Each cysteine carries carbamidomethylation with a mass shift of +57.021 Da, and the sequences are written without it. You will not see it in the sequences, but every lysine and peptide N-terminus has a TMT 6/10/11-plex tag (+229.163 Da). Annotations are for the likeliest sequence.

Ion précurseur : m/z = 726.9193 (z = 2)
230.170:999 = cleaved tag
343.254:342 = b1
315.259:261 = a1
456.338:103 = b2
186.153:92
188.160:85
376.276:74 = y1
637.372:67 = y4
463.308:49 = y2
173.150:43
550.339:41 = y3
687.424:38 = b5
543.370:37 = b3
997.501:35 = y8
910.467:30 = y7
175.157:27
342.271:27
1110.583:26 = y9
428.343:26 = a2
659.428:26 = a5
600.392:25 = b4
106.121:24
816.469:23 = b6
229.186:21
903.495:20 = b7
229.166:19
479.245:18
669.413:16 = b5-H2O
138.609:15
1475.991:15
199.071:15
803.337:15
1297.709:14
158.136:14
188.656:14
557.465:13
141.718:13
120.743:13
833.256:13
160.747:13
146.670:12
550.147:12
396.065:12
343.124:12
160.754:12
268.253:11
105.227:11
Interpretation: LLSGSESSSK
Match probability: 99%
Other candidates: nothing close
Modified residues: only the fixed ones
Molecular formula: C56[13C]8H111N13[15N]2O22
Error: +0.2 ppm
Explained intensity: 79%
Protein match: Protein FAM133B (FAM133B, Q5BKY9)
Residues: 80-89
Order not fixed by the main ion series: none

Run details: Source organism: Homo sapiens. Sample conditions: strain: HEK293; material: cell lysate; treatment: anti-myc co-immunoprecipitation (PMP22 bait); extract: anti-myc immunoprecipitate; method: TMT 6-plex, MudPIT LC-MS/MS. The proteins underwent trypsin digestion. Acquired with HCD fragmentation.